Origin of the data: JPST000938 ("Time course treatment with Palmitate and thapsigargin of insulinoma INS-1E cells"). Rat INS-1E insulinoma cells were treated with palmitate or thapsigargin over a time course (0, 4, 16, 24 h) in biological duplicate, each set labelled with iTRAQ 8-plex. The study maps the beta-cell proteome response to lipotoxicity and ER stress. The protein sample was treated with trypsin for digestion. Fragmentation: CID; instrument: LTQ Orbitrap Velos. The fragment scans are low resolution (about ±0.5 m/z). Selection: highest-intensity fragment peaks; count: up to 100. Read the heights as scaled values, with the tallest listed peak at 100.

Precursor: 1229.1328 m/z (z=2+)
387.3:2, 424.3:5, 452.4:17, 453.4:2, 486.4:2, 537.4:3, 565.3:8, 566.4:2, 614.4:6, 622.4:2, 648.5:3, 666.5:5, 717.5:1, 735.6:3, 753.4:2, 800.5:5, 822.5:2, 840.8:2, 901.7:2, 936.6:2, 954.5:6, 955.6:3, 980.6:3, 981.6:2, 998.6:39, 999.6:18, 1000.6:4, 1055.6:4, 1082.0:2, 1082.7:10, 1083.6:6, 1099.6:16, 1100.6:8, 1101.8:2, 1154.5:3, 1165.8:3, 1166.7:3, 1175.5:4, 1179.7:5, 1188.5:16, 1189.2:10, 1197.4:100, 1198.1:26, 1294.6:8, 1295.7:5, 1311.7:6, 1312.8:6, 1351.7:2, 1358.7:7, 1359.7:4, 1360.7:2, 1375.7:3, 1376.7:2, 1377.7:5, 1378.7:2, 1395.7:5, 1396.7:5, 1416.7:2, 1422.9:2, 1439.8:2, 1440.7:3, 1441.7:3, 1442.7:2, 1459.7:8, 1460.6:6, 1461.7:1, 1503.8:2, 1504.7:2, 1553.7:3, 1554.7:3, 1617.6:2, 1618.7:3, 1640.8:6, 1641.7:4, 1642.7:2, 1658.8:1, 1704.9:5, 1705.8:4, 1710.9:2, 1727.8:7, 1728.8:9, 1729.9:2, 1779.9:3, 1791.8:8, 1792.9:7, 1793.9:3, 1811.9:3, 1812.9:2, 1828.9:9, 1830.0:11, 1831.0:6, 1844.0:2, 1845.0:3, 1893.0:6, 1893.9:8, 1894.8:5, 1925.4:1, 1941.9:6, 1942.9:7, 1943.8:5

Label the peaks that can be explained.
387.3 is y3, 424.3 is a1, 452.4 is b1, 453.4 is b1+i, 486.4 is y4, 537.4 is a2, 565.3 is b2, 566.4 is b2+i, 614.4 is y5, 648.5 is b3-H2O, 666.5 is b3, 753.4 is b4, 800.5 is y7, 822.5 is b5-H2O, 936.6 is b6-H2O, 954.5 is b6, 955.6 is b6+i, 980.6 is y9-H2O, 998.6 is y9, 999.6 is y9+i, 1082.7 is b7, 1083.6 is b7+i, 1099.6 is y10, 1100.6 is y10+i, 1375.7 is y12, 1376.7 is y12+i, 1441.7 is b10-H2O, 1459.7 is b10, 1460.6 is b10+i, 1640.8 is b12-NH3, 1641.7 is b12-NH3+i, 1704.9 is y15, 1705.8 is y15+i, 1791.8 is y16, 1792.9 is y16+i, 1893.0 is y17, 1893.9 is y17+i

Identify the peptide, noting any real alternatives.
#1 [iTRAQ8plex]-FITSSNQM[Oxidation]ETPTGEQVVLR, 0.99

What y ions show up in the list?
y3, y4, y5, y7, y9, y10, y12, y15, y16 and y17.